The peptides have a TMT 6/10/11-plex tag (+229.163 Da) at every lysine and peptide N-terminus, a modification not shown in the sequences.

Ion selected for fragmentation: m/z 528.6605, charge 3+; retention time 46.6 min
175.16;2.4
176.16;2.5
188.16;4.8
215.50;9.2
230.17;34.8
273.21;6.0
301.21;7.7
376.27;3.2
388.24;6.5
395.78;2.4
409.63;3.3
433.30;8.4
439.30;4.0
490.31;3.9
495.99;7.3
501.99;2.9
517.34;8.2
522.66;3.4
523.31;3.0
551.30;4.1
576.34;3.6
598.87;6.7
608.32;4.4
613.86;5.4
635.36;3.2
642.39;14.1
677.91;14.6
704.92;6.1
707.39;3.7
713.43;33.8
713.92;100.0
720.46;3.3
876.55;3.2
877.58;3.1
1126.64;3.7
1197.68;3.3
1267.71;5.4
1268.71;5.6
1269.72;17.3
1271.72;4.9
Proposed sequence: ASYGVSKGK
Certainty: 99%
Alternatives: none
PTMs: only the fixed ones | Elemental formula: C63[13C]12H125N14[15N]3O19 | Precursor mass error: -3.4 ppm | Backbone bonds with an ion: 8 of 8 | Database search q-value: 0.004 | Protein: Heterogeneous nuclear ribonucleoprotein U (HNRNPU, Q00839) | Position in protein: 325-333 | Neutral mass: 1582.960 Da | Order not shown by the fragments: none
Peak identities: whole tag = 230.17, a1 = 273.21, b1 = 301.21, y1 = 376.27, b2 = 388.24, y3++ = 395.78, y2 = 433.30, y4++ = 439.30, y6++ = 517.34, parent-H2O+++ = 522.66, a3 = 523.31, b3 = 551.30, b7++ = 576.34, y7++ = 598.87, b4 = 608.32, y8++ = 642.39, b5 = 707.39, y4 = 877.58

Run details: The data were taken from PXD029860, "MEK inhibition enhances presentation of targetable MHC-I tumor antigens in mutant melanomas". Organism of origin: Homo sapiens. Conditions of this sample: strain: IPC-298; material: melanoma cells. Enzyme used for proteolysis: trypsin. Spectra were recorded on Orbitrap Exploris 480 using HCD fragmentation.